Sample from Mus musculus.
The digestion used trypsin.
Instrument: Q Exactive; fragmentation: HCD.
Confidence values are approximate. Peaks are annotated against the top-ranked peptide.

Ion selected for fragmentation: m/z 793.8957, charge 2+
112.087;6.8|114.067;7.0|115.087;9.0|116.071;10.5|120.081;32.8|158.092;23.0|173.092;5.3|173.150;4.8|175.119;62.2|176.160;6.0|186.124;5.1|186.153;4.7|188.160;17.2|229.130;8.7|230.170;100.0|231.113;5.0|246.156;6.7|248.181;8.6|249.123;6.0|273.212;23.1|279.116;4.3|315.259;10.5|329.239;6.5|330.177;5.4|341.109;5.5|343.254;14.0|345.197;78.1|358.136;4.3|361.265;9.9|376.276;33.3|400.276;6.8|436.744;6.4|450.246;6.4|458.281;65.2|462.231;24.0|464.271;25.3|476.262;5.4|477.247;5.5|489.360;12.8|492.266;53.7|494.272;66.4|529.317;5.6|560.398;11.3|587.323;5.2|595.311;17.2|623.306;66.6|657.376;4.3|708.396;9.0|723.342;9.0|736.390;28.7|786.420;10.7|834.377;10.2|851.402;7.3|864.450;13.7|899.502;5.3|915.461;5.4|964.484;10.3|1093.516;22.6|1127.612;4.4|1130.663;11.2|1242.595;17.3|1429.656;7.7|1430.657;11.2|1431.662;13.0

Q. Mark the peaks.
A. 175.119: y1 | 246.156: y2 | 494.272: y4 | 723.342: y7 | 851.402: y8 | 964.484: y9 | 1242.595: y11 | 345.197: b1 | 492.266: b2 | 623.306: b3 | 736.390: b4 | 864.450: b5 | 1093.516: b8 | 158.092: y1-17 | 229.130: y2-17 | 330.177: y3-17 | 476.262: y4-18 | 477.247: y4-17 | 834.377: y8-17 | 464.271: a2 | 595.311: a3 | 708.396: a4 | 173.092: internal-TA | 231.113: internal-FT-18 | 249.123: internal-FT | 279.116: internal-FM | 358.136: internal-QGGD | 112.087: immonium R-17 | 120.081: immonium F | 230.170: cleaved tag

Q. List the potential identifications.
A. (tmt)-DFMIQGGDFTAR
Estimated confidence: 99%
Probably mixed in: (tmt)-LDEAEQLALK(tmt), charge 2, m/z 794.47; its peaks: 376.276: y1 | 458.281: b2 | 489.360: y2 | 560.398: y3 | 587.323: b3 | 915.461: b6 | 1130.663: y8